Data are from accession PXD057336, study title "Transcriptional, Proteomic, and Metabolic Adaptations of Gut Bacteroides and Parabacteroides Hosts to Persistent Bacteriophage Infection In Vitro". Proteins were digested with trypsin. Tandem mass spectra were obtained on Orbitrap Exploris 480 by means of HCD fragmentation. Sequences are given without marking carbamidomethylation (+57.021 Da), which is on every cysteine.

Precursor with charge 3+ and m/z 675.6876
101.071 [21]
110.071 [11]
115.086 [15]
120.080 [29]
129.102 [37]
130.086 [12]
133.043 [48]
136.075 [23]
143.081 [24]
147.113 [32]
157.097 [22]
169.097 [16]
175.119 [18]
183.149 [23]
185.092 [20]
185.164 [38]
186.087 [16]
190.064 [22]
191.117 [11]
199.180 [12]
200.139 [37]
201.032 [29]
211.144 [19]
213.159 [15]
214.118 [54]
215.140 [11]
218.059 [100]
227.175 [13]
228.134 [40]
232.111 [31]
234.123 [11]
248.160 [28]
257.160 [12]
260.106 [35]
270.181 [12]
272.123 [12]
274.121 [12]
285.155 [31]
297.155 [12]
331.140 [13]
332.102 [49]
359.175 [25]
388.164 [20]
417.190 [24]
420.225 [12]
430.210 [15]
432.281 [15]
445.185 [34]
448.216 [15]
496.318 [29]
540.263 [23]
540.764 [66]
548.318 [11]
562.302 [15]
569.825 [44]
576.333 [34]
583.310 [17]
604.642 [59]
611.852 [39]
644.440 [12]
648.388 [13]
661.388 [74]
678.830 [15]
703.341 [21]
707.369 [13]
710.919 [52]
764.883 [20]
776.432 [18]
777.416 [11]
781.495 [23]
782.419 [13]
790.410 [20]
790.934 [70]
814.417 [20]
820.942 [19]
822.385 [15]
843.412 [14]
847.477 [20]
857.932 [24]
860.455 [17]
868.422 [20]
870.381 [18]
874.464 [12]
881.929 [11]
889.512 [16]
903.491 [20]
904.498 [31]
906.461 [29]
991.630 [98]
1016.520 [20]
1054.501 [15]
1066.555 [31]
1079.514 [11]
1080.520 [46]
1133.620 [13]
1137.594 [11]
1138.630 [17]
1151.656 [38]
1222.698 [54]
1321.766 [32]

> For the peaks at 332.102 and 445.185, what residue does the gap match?
Spacing 113.083 -> leucine or isoleucine (L/I), residue mass 113.084.

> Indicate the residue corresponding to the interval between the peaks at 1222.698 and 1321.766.
Here the gap is 99.068, a match for valine (V) with its residue mass of 99.068.

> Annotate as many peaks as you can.
immonium H at 110.07 | y1-H2O at 129.10 | y1-NH3 at 130.09 | immonium C(cam) at 133.04 | y1 at 147.11 | a2 at 190.06 | b2 at 218.06 | y2 at 248.16 | int(VVA) at 270.18 | b3 at 332.10 | int(CVV) at 359.18 | int(CNL) at 388.16 | a4 at 417.19 | int(CVVA) at 430.21 | y4 at 432.28 | b4 at 445.19 | y9++ at 496.32 | y10++ at 576.33 | y11++ at 611.85 | y12++ at 661.39 | y13++ at 710.92 | y7 at 781.50 | y14-NH3++ at 782.42 | y14++ at 790.93 | y15++ at 847.48 | y16++ at 904.50 | y9 at 991.63 | y10 at 1151.66 | y11 at 1222.70 | y12 at 1321.77

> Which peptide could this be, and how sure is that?
- GCNLCVVACPLHVIALTK | almost certain

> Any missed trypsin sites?
Count: 0.

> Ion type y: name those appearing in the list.
y1, y2, y4, y7, y9, y10, y11, y12, y13, y14, y15 and y16.

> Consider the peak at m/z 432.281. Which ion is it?
m/z 432.281 = y4; the last 4 residues (ALTK), charge 1+.